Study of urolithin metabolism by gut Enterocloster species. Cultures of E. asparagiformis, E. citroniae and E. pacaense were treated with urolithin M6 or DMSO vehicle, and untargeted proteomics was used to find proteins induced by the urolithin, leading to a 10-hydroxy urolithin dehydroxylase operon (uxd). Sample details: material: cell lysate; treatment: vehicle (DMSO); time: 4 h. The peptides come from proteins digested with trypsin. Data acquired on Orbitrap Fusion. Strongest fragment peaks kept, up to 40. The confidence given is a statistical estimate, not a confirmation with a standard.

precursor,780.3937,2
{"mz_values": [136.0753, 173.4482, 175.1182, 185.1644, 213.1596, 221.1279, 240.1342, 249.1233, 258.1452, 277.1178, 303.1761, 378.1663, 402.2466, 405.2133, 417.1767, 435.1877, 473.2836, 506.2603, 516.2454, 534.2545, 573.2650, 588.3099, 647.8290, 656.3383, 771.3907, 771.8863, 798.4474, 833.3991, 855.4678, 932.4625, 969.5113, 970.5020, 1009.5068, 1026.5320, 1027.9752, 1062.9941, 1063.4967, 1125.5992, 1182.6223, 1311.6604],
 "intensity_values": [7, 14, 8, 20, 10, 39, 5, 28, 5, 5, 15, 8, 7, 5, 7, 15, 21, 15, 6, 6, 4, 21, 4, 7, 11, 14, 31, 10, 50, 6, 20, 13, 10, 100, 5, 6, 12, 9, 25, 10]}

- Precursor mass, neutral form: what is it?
  It comes to 1558.773 Da, via (m/z − 1.00728) × 2.

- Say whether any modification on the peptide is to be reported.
  No, there is none to report.

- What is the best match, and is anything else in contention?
  TFEGVGNGPIDAVQR [firm, 99%]

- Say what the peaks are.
  y1 +R: 175.1182
y2 +Q: 303.1761
y3 +V: 402.2466
y4 +A: 473.2836
y5 +D: 588.3099
y7 +PI: 798.4474
y8 +G: 855.4678
y9 +N: 969.5113
y10 +G: 1026.5320
y11 +V: 1125.5992
y12 +G: 1182.6223
y13 +E: 1311.6604
y13++: 656.3383
b2 +TF: 249.1233
b3 +E: 378.1663
b4 +G: 435.1877
b5 +V: 534.2545
y10-NH3: 1009.5068
y13-NH3++: 647.8290
b4-H2O: 417.1767
b5-H2O: 516.2454
b6-H2O: 573.2650
a2: 221.1279
a5: 506.2603
prec-H2O++: 771.3907
prec-NH3++: 771.8863
FE internal: 277.1178

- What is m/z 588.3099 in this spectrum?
  The peak at m/z 588.3099 comes from y5, that is, the last 5 residues (DAVQR), charge 1+.

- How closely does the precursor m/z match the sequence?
  Calculation gives m/z 780.3943, hence an error of -0.7 ppm.